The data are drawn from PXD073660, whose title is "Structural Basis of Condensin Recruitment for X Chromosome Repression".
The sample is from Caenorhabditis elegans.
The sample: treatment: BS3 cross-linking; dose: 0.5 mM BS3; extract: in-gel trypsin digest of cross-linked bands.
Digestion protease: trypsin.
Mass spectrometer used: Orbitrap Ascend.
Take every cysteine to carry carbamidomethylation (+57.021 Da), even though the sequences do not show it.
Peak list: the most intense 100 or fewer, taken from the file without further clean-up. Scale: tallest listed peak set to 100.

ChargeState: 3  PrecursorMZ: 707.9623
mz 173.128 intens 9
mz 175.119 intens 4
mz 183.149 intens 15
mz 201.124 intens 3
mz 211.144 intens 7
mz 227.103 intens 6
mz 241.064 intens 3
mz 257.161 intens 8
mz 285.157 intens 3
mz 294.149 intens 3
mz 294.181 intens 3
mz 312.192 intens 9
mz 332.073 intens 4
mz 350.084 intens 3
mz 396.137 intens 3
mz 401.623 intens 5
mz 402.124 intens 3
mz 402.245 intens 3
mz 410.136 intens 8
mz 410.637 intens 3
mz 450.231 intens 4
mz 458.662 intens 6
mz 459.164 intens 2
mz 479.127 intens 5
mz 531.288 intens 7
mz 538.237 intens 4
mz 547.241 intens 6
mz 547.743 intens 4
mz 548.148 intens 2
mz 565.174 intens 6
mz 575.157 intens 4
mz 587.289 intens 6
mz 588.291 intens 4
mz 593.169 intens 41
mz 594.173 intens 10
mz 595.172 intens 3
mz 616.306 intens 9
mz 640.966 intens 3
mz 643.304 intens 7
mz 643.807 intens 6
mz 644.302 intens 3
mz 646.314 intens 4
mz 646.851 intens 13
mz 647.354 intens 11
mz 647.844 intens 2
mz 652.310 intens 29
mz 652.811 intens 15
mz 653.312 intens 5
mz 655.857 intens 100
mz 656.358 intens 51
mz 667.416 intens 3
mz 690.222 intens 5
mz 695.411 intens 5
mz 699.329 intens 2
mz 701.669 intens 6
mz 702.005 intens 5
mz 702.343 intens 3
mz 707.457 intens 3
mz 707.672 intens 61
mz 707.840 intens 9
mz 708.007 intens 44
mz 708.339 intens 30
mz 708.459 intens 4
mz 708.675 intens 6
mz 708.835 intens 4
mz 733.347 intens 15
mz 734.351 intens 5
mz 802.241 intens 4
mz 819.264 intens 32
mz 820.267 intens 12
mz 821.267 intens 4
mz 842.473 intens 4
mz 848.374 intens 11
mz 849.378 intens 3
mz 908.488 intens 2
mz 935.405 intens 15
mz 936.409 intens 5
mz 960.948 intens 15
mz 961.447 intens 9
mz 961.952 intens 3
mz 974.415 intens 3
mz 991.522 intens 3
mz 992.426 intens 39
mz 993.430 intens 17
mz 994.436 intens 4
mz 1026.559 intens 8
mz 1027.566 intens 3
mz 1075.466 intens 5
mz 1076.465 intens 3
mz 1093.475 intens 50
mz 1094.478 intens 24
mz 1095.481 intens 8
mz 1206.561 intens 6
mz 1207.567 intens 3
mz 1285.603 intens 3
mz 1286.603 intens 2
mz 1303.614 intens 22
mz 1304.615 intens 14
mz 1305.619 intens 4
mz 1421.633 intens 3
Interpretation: [+42.0106]-CM[+15.9949]ENPEPITGSDSDENLR
Reliability: probable, 90%
Modified residues: acetylation on the N-terminus and oxidation on M2
Chemical formula: C83H132N24O37S2
Calculated mass: 2120.8627 Da
Explained intensity: 51%
Bond coverage: 15 of 17
Source protein: Condensin complex subunit dpy-26 (dpy-26, G5EGE9)
Residues: 900-917
Protein's organism: Caenorhabditis elegans
Precursor neutral mass: 2120.865 Da
Assigned peaks:
- 1093.475: y10
- 593.169: b4
- 992.426: y9
- 819.264: b6
- 652.310: y12^2
- 1094.478: y10 M+1
- 1303.614: y12
- 993.430: y9 M+1
- 733.347: y6
- 183.149: internal PI-CO
- 652.811: y12^2 M+1
- 935.405: y8
- 1304.615: y12 M+1
- 820.267: b6 M+1
- 848.374: y7
- 594.173: b4 M+1
- 312.192: internal PIT
- 1095.481: y10 M+2
- 211.144: internal PI
- 643.304: y12-H2O^2
- 531.288: y4
- 643.807: y12-H2O^2 M+1
- 227.103: internal PE
- 565.174: a4
- 547.241: y10^2
- 1206.561: y11
- 936.409: y8 M+1
- 479.127: b3
- 1075.466: y10-H2O
- 734.351: y6 M+1
- 653.312: y12^2 M+2
- 690.222: b5
- 1305.619: y12 M+2
- 646.314: y5
- 802.241: b6-NH3
- 821.267: b6 M+2
- 538.237: y10-H2O^2
- 175.119: y1
- 575.157: b4-H2O
- 332.073: b2-H2O
- 547.743: y10^2 M+1
- 994.436: y9 M+2
- 974.415: y9-H2O
- 849.378: y7 M+1
- 595.172: b4 M+2
- 1076.465: y10-H2O M+1
- 1207.567: y11 M+1
- 1285.603: y12-H2O
- 294.181: internal PIT-H2O
- 350.084: b2
- 402.245: y3
- 1286.603: y12-H2O M+1